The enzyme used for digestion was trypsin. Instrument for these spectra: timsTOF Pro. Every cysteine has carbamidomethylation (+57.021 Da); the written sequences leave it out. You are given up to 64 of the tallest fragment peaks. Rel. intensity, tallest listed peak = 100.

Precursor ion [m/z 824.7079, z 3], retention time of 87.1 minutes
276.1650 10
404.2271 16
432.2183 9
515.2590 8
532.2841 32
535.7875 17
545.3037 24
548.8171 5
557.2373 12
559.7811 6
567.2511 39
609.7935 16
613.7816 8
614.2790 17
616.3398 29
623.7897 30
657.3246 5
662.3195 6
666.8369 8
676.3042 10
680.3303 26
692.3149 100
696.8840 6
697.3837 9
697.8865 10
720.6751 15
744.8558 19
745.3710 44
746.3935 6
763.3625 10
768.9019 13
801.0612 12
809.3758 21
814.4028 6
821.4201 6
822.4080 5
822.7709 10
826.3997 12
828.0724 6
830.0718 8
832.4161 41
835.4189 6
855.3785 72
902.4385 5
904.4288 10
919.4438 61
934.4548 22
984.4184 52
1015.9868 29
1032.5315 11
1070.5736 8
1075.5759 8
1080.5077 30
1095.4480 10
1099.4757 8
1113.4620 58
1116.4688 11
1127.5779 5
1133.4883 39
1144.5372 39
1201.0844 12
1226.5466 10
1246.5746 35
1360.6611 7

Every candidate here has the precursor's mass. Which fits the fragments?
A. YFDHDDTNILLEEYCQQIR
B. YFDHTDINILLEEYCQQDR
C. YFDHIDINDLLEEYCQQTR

YFDHIDINDLLEEYCQQTR, labeled C. The matched b and y ions number 0 for A, 0 for B and 19 for C.

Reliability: very strong, 99%
Fragment assignments: 276.1650 is y2+ +TR; 404.2271 is y3+ +Q; 532.2841 is y4+ +Q; 692.3149 is y5+ +C; 855.3785 is y6+ +Y; 984.4184 is y7+ +E; 1113.4620 is y8+ +E; 557.2373 is y8++; 1226.5466 is y9+ +L; 613.7816 is y9++; 676.3042 is b5+; 904.4288 is b7+ +DI; 1133.4883 is b9+ +ND; 567.2511 is b9++; 1246.5746 is b10+ +L; 623.7897 is b10++; 680.3303 is b11++ +L; 744.8558 is b12++ +E; 809.3758 is b13++ +E; 515.2590 is y4-NH3+; 1095.4480 is y8-H2O+; 1116.4688 is b9-NH3+